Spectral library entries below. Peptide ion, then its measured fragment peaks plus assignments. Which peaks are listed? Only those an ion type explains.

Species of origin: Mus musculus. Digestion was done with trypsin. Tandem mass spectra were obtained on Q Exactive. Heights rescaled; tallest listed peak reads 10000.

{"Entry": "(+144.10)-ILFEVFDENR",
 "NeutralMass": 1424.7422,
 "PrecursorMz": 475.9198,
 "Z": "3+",
 "moz": [102.055,120.081,145.108,158.092,175.119,230.198,235.107,258.192,263.102,272.135,289.161,371.277,400.194,401.177,418.204,490.351,516.203,518.345,533.231,619.395,647.388,680.299],
 "h": [847,10000,3108,1422,4612,962,629,2028,619,1168,3279,2908,530,620,3252,1704,562,2549,5220,690,4834,4727],
 "assignment": ["Imm-E","Imm-F","intact tag","y1-17","y1","a1","int(FD-28)","b1","int(FD)","y2-17","y2","b2","y3-18","y3-17","y3","a3","y4-17","b3","y4","a4","b4","y5"]}
Est. probability: 0.85
Other possibilities: (+144.10)-LLFEVFDENR (0.15)

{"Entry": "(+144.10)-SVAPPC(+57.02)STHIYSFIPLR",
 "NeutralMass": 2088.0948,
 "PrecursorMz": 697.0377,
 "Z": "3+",
 "moz": [110.071,120.081,136.076,145.108,175.119,183.149,211.144,232.141,303.215,331.210,355.143,368.229,385.256,402.247,442.177,498.339,499.301,532.259,541.263,543.223,645.409,680.281,732.441,795.908,844.434,895.504,926.453,944.464,1008.590,1145.647,1590.809],
 "h": [7334,2220,2693,2358,4131,993,895,2122,811,2065,1261,3711,2712,7354,764,748,1234,809,1370,1102,1061,745,2917,1520,2649,10000,1552,1069,5317,1818,1049],
 "assignment": ["Imm-H","Imm-F","Imm-Y","intact tag","y1","int(IP-28)","int(IP)","b1","a2","b2","int(PPC(+57.02))","y3-17","y3","b3","int(PPC(+57.02)S)","y4","b4","b9-18^2","b9^2","int(PPC(+57.02)ST)","y5","int(PPC(+57.02)STH)","y6","y13^2","y14^2","y7","b8-18","b8","y8","y9","y13"]}
Est. probability: 0.99

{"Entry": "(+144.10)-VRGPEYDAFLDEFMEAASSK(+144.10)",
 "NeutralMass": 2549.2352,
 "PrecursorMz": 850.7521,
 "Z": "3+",
 "moz": [102.055,120.081,136.075,145.109,245.077,261.090,277.119,291.215,378.247,465.278,472.737,481.246,516.767,536.318,590.299,607.353,704.355,736.395,867.441,961.487,1032.526,1179.586,1180.599],
 "h": [1212,9595,4990,4978,1902,1606,1377,4209,3882,5684,1818,10000,7144,2883,2455,5698,4846,2153,2097,6191,4060,2512,3052],
 "assignment": ["Imm-E","Imm-F","Imm-Y","intact tag","int(DE)","int(ME)","int(EF)","y1","y2","y3","b7-17^2","b7^2","b8^2","y4","b9^2","y5","b11^2","y6","y7","b7","b8","b9","b9+i"]}
Est. probability: 0.99

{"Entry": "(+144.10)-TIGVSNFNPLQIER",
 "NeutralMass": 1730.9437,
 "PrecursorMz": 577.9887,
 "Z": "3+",
 "moz": [120.081,145.108,158.093,175.119,183.149,202.082,211.144,218.162,242.150,246.157,262.119,287.135,304.161,339.203,359.241,378.224,416.263,417.242,452.287,487.336,515.331,527.294,528.277,545.305,584.353,602.364,658.389,688.412,698.396,716.407,738.417,755.442,835.485,852.459,863.476,869.485,960.492,977.518],
 "h": [6318,801,368,2742,1249,440,559,404,424,1154,554,366,521,1526,1171,947,4641,906,268,1376,4124,685,841,3701,2107,1481,2188,422,1647,3970,650,10000,366,268,940,1683,272,468],
 "assignment": ["Imm-F","intact tag","y1-17","y1","int(PL-28)","int(SN)","int(PL)","a1","int(LQ)","b1","int(NF)","y2-17","y2","int(PLQ)","b2","y6^2","b3","y3","int(PLQI)","a4","b4","y4-18","y4-17","y4","b5-18","b5","y5","a6","b6-18","b6","y6-17","y6","a7","y7-17","b7","y7","b8-17","b8"]}
Est. probability: 0.99